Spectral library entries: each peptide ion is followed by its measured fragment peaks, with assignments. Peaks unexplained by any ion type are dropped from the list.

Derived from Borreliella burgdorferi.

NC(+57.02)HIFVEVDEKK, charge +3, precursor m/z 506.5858
> 102.055 | 32.5 "immonium E"
> 110.072 | 18.0 "immonium H"
> 120.081 | 72.5 "immonium F"
> 129.102 | 86.0 "y(1)-H2O+"
> 130.086 | 9.9 "y(1)-NH3+"
> 147.113 | 16.1 "y(1)+"
> 201.124 | 13.8 "int. VE-CO"
> 215.103 | 7.3 "int. VD"
> 223.156 | 14.0 "int. HI-CO"
> 229.119 | 12.1 "int. VE"
> 240.135 | 30.9 "int. EK-H2O"
> 245.077 | 11.5 "int. DE"
> 251.151 | 14.9 "int. HI"
> 257.198 | 7.8 "y(2)-H2O+"
> 258.145 | 8.1 "int. EK"
> 275.082 | 5.9 "b(2)+"
> 275.208 | 50.4 "y(2)+"
> 298.098 | 11.6 "int. C(+57.02)H"
> 309.677 | 13.6 "y(5)++"
> 326.135 | 10.0 "int. EVD-H2O"
> 336.651 | 6.4 "b(5)++"
> 344.146 | 11.0 "int. EVD"
> 355.162 | 7.0 "int. DEK-H2O"
> 365.194 | 22.0 "y(6)-H2O++"
> 373.172 | 8.0 "int. DEK"
> 386.241 | 21.6 "y(3)-H2O+"
> 394.130 | 9.0 "b(3)-H2O+"
> 395.114 | 6.8 "b(3)-NH3+"
> 398.220 | 7.4 "int. HIF"
> 404.252 | 32.6 "y(3)+"
> 411.182 | 9.3 "int. C(+57.02)HI"
> 412.141 | 80.4 "b(3)+"
> 497.230 | 17.5 "a(4)+"
> 501.268 | 7.6 "y(4)-H2O+"
> 508.199 | 15.7 "b(4)-NH3+"
> 519.279 | 81.0 "y(4)+"
> 525.225 | 91.3 "b(4)+"
> 618.347 | 78.8 "y(5)+"
> 622.340 | 6.6 "y(10)++"
> 644.299 | 13.4 "a(5)+"
> 655.267 | 19.4 "b(5)-NH3+"
> 672.294 | 100.0 "b(5)+"
> 729.380 | 37.4 "y(6)-H2O+"
> 747.390 | 93.6 "y(6)+"
> 771.363 | 35.1 "b(6)+"
> 846.458 | 34.2 "y(7)+"
> 900.406 | 22.9 "b(7)+"
> 993.527 | 25.0 "y(8)+"
> 1106.613 | 7.3 "y(9)+"
Conf.: 0.99